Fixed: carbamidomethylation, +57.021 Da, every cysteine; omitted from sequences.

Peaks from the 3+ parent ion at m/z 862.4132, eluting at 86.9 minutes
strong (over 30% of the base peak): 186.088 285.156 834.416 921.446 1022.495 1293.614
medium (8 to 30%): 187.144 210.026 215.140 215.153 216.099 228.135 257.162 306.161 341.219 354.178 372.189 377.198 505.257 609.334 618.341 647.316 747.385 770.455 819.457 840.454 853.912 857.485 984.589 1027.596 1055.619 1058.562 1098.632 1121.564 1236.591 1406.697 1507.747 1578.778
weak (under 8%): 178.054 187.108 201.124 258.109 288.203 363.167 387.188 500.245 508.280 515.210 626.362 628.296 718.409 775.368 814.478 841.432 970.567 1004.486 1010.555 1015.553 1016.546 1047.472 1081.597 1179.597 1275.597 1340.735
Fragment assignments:
* 306.161 = y2 +MR
* 377.198 = y3 +A
* 505.257 = y4 +Q
* 618.341 = y5 +L
* 747.385 = y6 +E
* 834.416 = y7 +S
* 921.446 = y8 +S
* 1022.495 = y9 +T
* 1121.564 = y10 +V
* 1236.591 = y11 +D
* 1293.614 = y12 +G
* 1406.697 = y13 +L
* 1507.747 = y14 +T
* 1578.778 = y15 +A
* 186.088 = b2 +[Carbamyl]-AA
* 285.156 = b3 +V
* 372.189 = b4 +S
* 500.245 = b5 +Q
* 647.316 = b6 +F
* 1004.486 = y9-H2O
* 354.178 = b4-H2O
* 1275.597 = b13-NH3
* 257.162 = a3
* 187.108 = int. VS
* 187.144 = int. TL-CO
* 201.124 = int. VT
* 215.140 = int. TL
* 216.099 = int. SQ
* 363.167 = int. SQF
* 387.188 = int. TLGD
First choice: [Carbamyl]-AAVSQFSDSAATLGDVTSSELQAMR (0.90)
Mods: carbamylation on the N-terminus; Molecular formula: C106H173N31O42S; Precursor error: +4.0 ppm; Share of listed intensity explained: 70%; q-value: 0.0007; Protein match: Uncharacterized protein (NITINOP_1484, A0A0S4KVQ9); Taxon: Candidatus Nitrospira

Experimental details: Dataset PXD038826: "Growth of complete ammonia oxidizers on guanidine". Organism of origin: Candidatus Nitrospira inopinata. Digestion enzyme: trypsin. The measurements used Q Exactive HF as the mass spectrometer and HCD for fragmentation.